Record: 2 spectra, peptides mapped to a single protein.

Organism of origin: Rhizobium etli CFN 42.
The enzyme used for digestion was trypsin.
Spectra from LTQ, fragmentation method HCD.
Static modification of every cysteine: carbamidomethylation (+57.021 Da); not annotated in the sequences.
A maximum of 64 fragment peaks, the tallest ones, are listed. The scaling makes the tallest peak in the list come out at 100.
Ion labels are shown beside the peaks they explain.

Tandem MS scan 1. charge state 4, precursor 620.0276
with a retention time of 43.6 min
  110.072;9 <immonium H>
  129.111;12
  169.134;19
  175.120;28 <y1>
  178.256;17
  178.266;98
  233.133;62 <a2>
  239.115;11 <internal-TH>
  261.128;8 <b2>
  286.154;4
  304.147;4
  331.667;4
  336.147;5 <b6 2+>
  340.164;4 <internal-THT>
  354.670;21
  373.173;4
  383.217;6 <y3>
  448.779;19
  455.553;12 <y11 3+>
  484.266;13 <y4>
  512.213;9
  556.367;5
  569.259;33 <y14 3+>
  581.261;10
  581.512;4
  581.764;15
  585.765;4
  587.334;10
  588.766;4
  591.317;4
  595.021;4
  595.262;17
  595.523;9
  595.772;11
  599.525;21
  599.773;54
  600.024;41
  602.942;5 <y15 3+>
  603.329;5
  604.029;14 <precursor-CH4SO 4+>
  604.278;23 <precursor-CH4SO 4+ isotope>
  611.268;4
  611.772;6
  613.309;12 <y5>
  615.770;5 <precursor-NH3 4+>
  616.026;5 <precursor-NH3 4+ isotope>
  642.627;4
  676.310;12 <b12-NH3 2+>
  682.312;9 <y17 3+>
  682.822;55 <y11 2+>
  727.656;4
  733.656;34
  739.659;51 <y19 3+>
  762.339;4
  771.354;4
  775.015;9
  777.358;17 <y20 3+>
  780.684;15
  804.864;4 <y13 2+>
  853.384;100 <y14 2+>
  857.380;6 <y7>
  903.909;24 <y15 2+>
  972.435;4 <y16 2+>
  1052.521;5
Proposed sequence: M[+15.9949]LGDTHTPEDVRHDEDETAHR, probability 99%

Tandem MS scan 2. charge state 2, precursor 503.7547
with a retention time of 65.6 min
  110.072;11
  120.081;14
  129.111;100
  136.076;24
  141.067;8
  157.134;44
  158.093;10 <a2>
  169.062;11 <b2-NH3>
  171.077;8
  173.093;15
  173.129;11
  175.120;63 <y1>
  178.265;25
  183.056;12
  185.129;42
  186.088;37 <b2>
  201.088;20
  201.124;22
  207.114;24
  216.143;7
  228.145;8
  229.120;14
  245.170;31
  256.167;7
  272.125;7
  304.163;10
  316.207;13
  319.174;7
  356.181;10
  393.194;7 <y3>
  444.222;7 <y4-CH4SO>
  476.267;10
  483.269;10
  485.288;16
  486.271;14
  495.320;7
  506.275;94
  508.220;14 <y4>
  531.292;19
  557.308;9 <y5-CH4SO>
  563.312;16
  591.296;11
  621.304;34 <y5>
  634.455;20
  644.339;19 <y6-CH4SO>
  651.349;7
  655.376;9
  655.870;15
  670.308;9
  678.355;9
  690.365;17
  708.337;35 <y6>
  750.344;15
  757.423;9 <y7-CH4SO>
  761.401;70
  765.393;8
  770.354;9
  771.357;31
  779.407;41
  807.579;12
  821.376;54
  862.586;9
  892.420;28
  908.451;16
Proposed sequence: ANLSLDAM[+15.9949]R, probability 99%

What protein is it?
Hypothetical conserved protein (RHE_CH00257, Q2KDK6).

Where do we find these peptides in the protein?
ANLSLDAMR (101-109), MLGDTHTPEDVRHDEDETAHR (155-175).

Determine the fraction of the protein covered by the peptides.
Of the 327 residues in the protein, the peptides cover 30, or 9%.